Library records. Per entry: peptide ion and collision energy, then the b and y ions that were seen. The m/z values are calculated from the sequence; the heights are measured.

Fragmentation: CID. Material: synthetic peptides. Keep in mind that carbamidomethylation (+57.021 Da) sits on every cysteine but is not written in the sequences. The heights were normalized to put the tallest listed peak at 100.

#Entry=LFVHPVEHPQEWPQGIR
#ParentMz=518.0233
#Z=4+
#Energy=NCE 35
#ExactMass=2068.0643
Ion m/z      intensity    Annotation
173.116      1            y3²⁺
175.119      3            y1
237.145      5            y4²⁺
261.160      8            b2
285.672      36           y5²⁺
288.203      2            y2
345.224      50           y3
347.208      2            b6²⁺
360.228      1            b3
378.711      1            y6²⁺
395.545      3            b10³⁺
411.729      2            b7²⁺
416.548      1            y10³⁺
443.233      2            y7²⁺
459.562      1            y11³⁺
473.283      21           y4
480.259      19           b8²⁺
492.585      4            y12³⁺
497.287      10           b4
500.586      50           b12³⁺
524.935      4            y13³⁺
528.785      1            b9²⁺
532.937      4            b13³⁺
555.788      19           y9²⁺
570.336      24           y5
570.622      24           y14³⁺
575.623      22           b14³⁺
592.814      2            b10²⁺
594.630      3            b15³⁺
603.645      67           y15³⁺
624.318      1            y10²⁺
652.667      25           y16³⁺
657.336      32           b11²⁺
688.839      2            y11²⁺
693.408      1            b6
738.373      1            y12²⁺
750.375      100          b12²⁺
756.415      1            y6
786.900      11           y13²⁺
798.902      2            b13²⁺
822.451      1            b7
855.429      1            y14²⁺
885.458      1            y7
891.442      1            b15²⁺
904.963      1            y15²⁺
959.510      1            b8
978.497      1            y16²⁺
END

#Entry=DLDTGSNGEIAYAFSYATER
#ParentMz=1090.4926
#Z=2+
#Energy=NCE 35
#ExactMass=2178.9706
Ion m/z      intensity    Annotation
304.162      1            y2
405.209      8            y3
445.193      2            b4
476.246      14           y4
502.214      3            b5
589.246      3            b6
639.310      14           y5
646.320      1            y11²⁺
703.289      4            b7
726.342      63           y6
739.352      2            y13²⁺
760.311      3            b8
796.373      1            y14²⁺
839.889      1            y15²⁺
868.400      5            y16²⁺
873.410      69           y7
889.353      15           b9
918.924      19           y17²⁺
944.447      100          y8
976.437      13           y18²⁺
1002.437     30           b10
1032.979     3            y19²⁺
1073.475     40           b11
1107.510     79           y9
1178.548     100          y10
1236.538     38           b12
1291.632     51           y11
1307.575     27           b13
1420.674     7            y12
1454.643     27           b14
1477.696     21           y13
1541.675     6            b15
1591.739     10           y14
1678.771     6            y15
1704.739     8            b16
1735.792     7            y16
1775.776     6            b17
1836.840     2            y17
1876.824     2            b18
1951.867     1            y18
END

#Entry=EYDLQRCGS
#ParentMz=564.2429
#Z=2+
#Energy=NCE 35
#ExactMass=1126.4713
Ion m/z      intensity    Annotation
163.071      1            y2
240.105      1            y4²⁺
293.113      4            b2
304.134      1            y5²⁺
323.102      23           y3
360.677      9            y6²⁺
408.140      5            b3
418.190      9            y7²⁺
479.203      100          y4
483.211      6            b7²⁺
499.722      2            y8²⁺
511.722      20           b8²⁺
521.224      8            b4
607.262      68           y5
649.283      8            b5
720.346      18           y6
805.384      12           b6
835.373      26           y7
965.415      2            b7
998.436      1            y8
1022.436     1            b8
END

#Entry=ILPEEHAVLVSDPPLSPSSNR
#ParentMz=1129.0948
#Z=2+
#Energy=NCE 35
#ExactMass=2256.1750
Ion m/z      intensity    Annotation
324.228      1            b3
376.194      1            y3
453.271      1            b4
463.226      1            y4
535.267      1            y10²⁺
551.319      1            b10²⁺
560.279      4            y5
578.783      1            y11²⁺
582.313      1            b5
594.835      1            b11²⁺
647.311      3            y6
652.348      1            b12²⁺
719.372      1            b6
734.394      1            y14²⁺
749.401      1            b14²⁺
760.395      1            y7
790.409      5            b7
838.442      1            y16²⁺
849.459      1            b16²⁺
857.448      1            y8
889.478      9            b8
902.963      1            y17²⁺
941.501      1            b18²⁺
954.500      100          y9
967.484      1            y18²⁺
1002.562     8            b9
1016.011     16           y19²⁺
1069.527     5            y10
1072.553     1            y20²⁺
1101.630     17           b10
1156.559     8            y11
1188.662     4            b11
1255.628     6            y12
1303.689     58           b12
1368.712     6            y13
1400.742     1            b13
1467.780     5            y14
1497.795     1            b14
1538.817     2            y15
1610.879     2            b15
1675.876     1            y16
1697.911     2            b16
1794.964     1            b17
1804.919     1            y17
1881.996     1            b18
END

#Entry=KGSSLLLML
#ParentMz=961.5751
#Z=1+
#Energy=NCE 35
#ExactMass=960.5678
Ion m/z      intensity    Annotation
273.156      1            b3
360.188      1            b4
376.226      1            y3
473.272      6            b5
489.311      1            y4
586.356      25           b6
602.395      2            y5
689.427      1            y6
699.440      62           b7
776.459      1            y7
830.480      100          b8
833.480      1            y8
END

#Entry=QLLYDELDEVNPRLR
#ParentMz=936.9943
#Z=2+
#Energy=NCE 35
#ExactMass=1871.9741
Ion m/z      intensity    Annotation
288.203      3            y2
355.234      3            b3
442.259      21           y7²⁺
444.304      4            y3
499.773      4            y8²⁺
518.297      2            b4
541.357      15           y4
556.315      10           y9²⁺
620.836      55           y10²⁺
633.324      5            b5
655.400      9            y5
678.349      9            y11²⁺
754.468      22           y6
759.881      4            y12²⁺
762.367      4            b6
793.396      3            b13²⁺
849.938      6            b14²⁺
872.965      10           y14²⁺
875.451      8            b7
883.511      100          y7
990.478      20           b8
998.538      6            y8
1111.622     7            y9
1119.520     6            b9
1218.589     2            b10
1240.664     20           y10
1332.632     1            b11
1355.691     1            y11
1429.685     1            b12
1518.755     1            y12
1585.786     2            b13
1631.839     1            y13
1698.870     10           b14
END

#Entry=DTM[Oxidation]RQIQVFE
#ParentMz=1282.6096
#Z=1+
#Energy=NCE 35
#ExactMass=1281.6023
Ion m/z      intensity    Annotation
394.197      1            y3
520.218      2            b4
522.256      1            y4
635.340      1            y5
648.277      1            b5
761.361      2            b6
763.398      1            y6
889.420      4            b7
919.500      7            y7
988.488      4            b8
1066.535     3            y8
1135.556     19           b9
1167.583     100          y9
END